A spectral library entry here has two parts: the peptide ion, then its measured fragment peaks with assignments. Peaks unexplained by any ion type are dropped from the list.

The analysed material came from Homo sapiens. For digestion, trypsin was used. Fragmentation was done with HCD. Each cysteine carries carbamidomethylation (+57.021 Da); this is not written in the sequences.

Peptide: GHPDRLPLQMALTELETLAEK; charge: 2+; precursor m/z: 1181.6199
mz=167.091; rel=6; label=a2
mz=195.087; rel=48; label=b2
mz=276.155; rel=13; label=y2
mz=347.191; rel=46; label=y3
mz=407.167; rel=14; label=b4
mz=460.272; rel=38; label=y4
mz=561.322; rel=61; label=y5
mz=608.816; rel=12; label=b11(2+)
mz=665.359; rel=12; label=b12(2+)
mz=676.348; rel=42; label=b6
mz=690.364; rel=35; label=y6
mz=771.391; rel=34; label=b14-H2O(2+)
mz=780.406; rel=31; label=b14(2+)
mz=803.452; rel=12; label=y7
mz=836.948; rel=10; label=b15(2+)
mz=837.446; rel=13; label=b15(2+) 13C
mz=886.483; rel=11; label=b8
mz=901.459; rel=56; label=b16(2+)
mz=942.980; rel=47; label=b17-H2O(2+)
mz=951.986; rel=57; label=b17(2+)
mz=978.543; rel=28; label=y17(2+)
mz=999.531; rel=30; label=b18-H2O(2+)
mz=1008.531; rel=16; label=b18(2+)
mz=1009.026; rel=36; label=b18(2+) 13C
mz=1014.549; rel=15; label=b9
mz=1033.541; rel=33; label=y9
mz=1044.052; rel=70; label=b19(2+)
mz=1084.584; rel=69; label=y19(2+)
mz=1108.574; rel=45; label=b20(2+)
mz=1117.586; rel=14; label=a10
mz=1145.603; rel=13; label=b10
mz=1172.618; rel=37; label=precursor-H2O(2+)
mz=1173.113; rel=100; label=precursor-NH3(2+)
mz=1217.652; rel=16; label=y11
mz=1329.701; rel=31; label=b12
mz=1559.803; rel=39; label=b14
mz=1801.925; rel=43; label=b16
How sure: near certain, 99%

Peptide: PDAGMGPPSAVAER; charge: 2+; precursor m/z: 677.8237
mz=155.081; rel=2; label=int GP
mz=175.118; rel=9; label=y1
mz=185.092; rel=10; label=a2
mz=213.086; rel=27; label=b2
mz=244.092; rel=2; label=int DAG
mz=284.123; rel=15; label=b3
mz=317.125; rel=2; label=int AGMG
mz=323.133; rel=3; label=b4-H2O
mz=341.145; rel=19; label=b4
mz=375.197; rel=5; label=y3
mz=413.723; rel=11; label=y8(2+)
mz=472.184; rel=11; label=b5
mz=511.196; rel=8; label=b6-H2O
mz=529.204; rel=6; label=b6
mz=571.782; rel=2; label=y12(2+)
mz=632.328; rel=3; label=y6
mz=668.818; rel=12; label=precursor-H2O(2+)
mz=729.387; rel=18; label=y7
mz=826.439; rel=82; label=y8
mz=883.460; rel=100; label=y9
mz=1014.506; rel=19; label=y10
mz=1071.526; rel=23; label=y11
mz=1142.565; rel=21; label=y12
mz=1257.590; rel=12; label=y13
How sure: near certain, 99%